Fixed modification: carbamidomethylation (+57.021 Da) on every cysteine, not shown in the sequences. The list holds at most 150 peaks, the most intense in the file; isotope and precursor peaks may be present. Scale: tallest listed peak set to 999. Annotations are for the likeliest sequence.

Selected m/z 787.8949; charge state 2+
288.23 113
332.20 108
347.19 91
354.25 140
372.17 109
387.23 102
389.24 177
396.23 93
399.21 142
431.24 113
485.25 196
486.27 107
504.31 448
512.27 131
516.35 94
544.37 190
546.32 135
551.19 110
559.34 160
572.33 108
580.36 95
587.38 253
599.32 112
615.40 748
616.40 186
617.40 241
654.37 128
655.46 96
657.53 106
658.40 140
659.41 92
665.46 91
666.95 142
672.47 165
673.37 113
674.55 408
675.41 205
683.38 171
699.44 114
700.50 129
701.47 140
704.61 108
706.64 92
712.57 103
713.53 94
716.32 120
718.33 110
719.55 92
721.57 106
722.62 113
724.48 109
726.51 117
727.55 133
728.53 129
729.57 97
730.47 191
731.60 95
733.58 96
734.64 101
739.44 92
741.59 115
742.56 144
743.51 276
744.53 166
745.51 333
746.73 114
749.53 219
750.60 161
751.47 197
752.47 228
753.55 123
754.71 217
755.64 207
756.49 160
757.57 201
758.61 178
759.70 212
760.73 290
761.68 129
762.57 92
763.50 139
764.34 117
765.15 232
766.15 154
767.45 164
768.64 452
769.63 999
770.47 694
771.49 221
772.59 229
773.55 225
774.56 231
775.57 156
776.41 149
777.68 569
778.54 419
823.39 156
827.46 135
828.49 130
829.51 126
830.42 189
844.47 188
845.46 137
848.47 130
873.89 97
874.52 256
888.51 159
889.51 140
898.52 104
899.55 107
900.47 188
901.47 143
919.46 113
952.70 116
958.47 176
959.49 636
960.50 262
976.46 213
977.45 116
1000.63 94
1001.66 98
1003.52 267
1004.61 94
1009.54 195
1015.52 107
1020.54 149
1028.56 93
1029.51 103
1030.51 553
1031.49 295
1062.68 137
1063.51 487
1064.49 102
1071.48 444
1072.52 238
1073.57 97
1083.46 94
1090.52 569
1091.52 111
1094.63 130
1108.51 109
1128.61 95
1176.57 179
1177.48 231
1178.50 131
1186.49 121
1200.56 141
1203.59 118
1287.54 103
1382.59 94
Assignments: [(288.23, "y2 +LR"), (389.24, "y3 +T"), (504.31, "y4 +D"), (617.40, "y5 +I"), (745.51, "y6 +Q"), (874.52, "y7 +E"), (1003.52, "y8 +E"), (1090.52, "y9 +S"), (1203.59, "y10 +L"), (372.17, "b3 +(ac)-ISE"), (485.25, "b4 +L"), (572.33, "b5 +S"), (830.42, "b7 +EE"), (958.47, "b8 +Q"), (1071.48, "b9 +I"), (1186.49, "b10 +D"), (1287.54, "b11 +T"), (354.25, "b3-H2O"), (683.38, "b6-H2O"), (544.37, "a5"), (1004.61, "y8+i"), (1091.52, "y9+i")]
Match: (ac)-ISELSEEQIDTLR
Estimated confidence: 0.85
Modified residues: acetylation on the N-terminus | Elemental formula: C66H111N17O27 | Monoisotopic mass: 1573.7835 Da | Mass error: -5.3 ppm | Explained intensity: 17% | Bond coverage: 9 of 12 | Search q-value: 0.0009 | Observed mass: 1573.775 Da | Residues whose order the peaks leave open: I1-E3, L12-R13

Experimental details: Digest: trypsin. Source instrument: LTQ Orbitrap Velos. Expect fragment mass errors of up to 0.5 m/z.